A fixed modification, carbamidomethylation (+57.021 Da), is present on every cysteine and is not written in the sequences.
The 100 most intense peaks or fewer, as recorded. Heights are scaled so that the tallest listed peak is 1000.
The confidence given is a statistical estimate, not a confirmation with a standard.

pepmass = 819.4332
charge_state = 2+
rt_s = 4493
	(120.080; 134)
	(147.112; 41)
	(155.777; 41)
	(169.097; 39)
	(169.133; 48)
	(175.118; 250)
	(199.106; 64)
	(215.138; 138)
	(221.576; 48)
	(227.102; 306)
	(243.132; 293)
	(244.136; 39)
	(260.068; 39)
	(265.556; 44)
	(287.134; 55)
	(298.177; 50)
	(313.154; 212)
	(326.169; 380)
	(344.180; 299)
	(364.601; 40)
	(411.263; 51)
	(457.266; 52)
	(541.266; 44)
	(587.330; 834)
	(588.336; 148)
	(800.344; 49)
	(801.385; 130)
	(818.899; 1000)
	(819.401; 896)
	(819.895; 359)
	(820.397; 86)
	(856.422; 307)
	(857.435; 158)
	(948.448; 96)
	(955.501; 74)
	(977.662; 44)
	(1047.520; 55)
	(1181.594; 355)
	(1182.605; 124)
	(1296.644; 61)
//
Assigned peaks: 175.118: y1, 587.330: y5, 955.501: y9, 1181.594: y11, 243.132: b2, 344.180: b3, 457.266: b4, 326.169: b3-H2O, 215.138: a2, 169.097: int PA, 199.106: int PE-CO, 227.102: int PE, 244.136: b2 isotope, 588.336: y5 isotope, 1182.605: y11 isotope
Top hit: IETLPEVPGDPAMLR - probable
PTMs: none | Formula: C72H120N18O23S | Calculated mass: 1636.8494 Da | Error: +1.5 ppm | Matched intensity: 45% | Bonds covered: 6 of 14 | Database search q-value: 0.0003 | Protein match: histidine kinase (NITMOv2_0155, A0A0K2G6N8) | Position in protein: 371-385 | Taxon: Nitrospira moscoviensis | Order taken from the database: I1-E2, P5-E6, V7-D10, P11-L14

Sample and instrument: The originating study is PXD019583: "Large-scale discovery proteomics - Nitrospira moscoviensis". The sample was taken from Nitrospira moscoviensis. The sample: run type: fraction series; strain: M-1; genome: NZ_CP011801.1; material: cells; medium: NOB mineral salts medium with nitrite; setting: membrane bioreactor, steady state; extract: soluble protein fraction, high pH reversed-phase fractionated; fraction: high pH fraction 4. The proteins were cleaved with trypsin. Source instrument: Q Exactive.